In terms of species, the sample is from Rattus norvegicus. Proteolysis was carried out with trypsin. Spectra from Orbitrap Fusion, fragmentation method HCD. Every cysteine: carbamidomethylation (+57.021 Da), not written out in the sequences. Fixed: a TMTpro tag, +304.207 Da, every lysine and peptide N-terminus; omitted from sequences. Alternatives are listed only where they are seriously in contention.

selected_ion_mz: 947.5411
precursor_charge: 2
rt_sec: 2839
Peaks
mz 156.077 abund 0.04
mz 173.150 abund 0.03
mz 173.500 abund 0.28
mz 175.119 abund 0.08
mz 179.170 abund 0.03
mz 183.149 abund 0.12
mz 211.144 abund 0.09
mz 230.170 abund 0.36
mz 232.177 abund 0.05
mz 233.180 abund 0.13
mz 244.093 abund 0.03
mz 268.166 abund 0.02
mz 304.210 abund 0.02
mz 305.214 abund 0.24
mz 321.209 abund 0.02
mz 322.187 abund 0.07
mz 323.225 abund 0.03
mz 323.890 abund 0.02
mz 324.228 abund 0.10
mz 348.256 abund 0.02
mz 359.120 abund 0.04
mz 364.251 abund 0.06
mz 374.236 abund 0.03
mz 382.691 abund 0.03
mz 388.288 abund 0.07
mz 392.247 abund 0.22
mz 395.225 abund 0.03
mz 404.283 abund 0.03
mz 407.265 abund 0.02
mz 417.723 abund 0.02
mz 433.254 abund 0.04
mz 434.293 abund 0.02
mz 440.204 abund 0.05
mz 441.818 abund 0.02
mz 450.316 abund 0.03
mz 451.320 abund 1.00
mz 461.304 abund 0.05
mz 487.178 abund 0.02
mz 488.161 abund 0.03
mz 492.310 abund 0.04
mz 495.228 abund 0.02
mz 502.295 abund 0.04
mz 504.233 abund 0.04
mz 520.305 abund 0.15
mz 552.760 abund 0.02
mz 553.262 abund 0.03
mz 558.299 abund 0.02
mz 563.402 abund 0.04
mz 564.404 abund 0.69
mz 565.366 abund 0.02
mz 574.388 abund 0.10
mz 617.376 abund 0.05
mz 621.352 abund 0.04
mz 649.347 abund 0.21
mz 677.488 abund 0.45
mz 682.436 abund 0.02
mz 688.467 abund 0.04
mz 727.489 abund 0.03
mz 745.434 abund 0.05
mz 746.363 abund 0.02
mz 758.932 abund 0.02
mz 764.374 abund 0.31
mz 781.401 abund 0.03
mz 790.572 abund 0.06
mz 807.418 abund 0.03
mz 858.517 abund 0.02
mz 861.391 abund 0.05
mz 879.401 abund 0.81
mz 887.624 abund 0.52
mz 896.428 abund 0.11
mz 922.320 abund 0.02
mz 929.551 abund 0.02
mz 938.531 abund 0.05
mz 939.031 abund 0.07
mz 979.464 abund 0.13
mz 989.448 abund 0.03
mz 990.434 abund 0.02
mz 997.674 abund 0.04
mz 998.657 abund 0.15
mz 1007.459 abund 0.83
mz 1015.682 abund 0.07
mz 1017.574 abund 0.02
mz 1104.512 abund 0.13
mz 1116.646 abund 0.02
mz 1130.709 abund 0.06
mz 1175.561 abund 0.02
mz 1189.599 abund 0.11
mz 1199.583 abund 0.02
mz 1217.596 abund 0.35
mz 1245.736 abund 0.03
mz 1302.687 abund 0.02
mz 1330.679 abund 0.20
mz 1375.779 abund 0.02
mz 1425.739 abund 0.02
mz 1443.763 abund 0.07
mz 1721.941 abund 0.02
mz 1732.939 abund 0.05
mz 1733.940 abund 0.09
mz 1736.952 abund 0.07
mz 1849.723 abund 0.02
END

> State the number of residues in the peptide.
Number of residues: 11.

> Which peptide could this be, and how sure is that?
SQEDDQPIIIK, 99%

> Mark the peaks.
451.32 = y1 | 1007.46 = b6 | 879.40 = b5 | 564.40 = y2 | 887.62 = y5 | 677.49 = y3 | 1217.60 = b8 | 764.37 = b4 | 305.21 = intact tag | 392.25 = b1 | 649.35 = b3 | 1330.68 = b9 | 998.66 = y6-17 | 520.31 = b2 | 979.46 = a6 | 1104.51 = b7 | 183.15 = internal PI-28 | 1189.60 = a8 | 324.23 = internal PII | 211.14 = internal PI | 1443.76 = b10 | 1015.68 = y6 | 939.03 = precursor-17(2+) | 1130.71 = y7 | 364.25 = a1 | 790.57 = y4 | 861.39 = b5-18 | 938.53 = precursor-18(2+) | 621.35 = a3 | 492.31 = a2 | 359.12 = internal DDQ | 502.30 = b2-18 | 989.45 = b6-18 | 488.16 = internal QEDD | 1245.74 = y8 | 244.09 = internal DQ | 434.29 = y1-17 | 990.43 = b6-17 | 1199.58 = b8-18 | 746.36 = b4-18 | 1302.69 = a9

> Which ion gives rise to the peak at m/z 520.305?
m/z 520.305 = b2; the first 2 residues (SQ), charge 1+.

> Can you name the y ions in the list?
y1, y2, y3, y4, y5, y6, y7 and y8.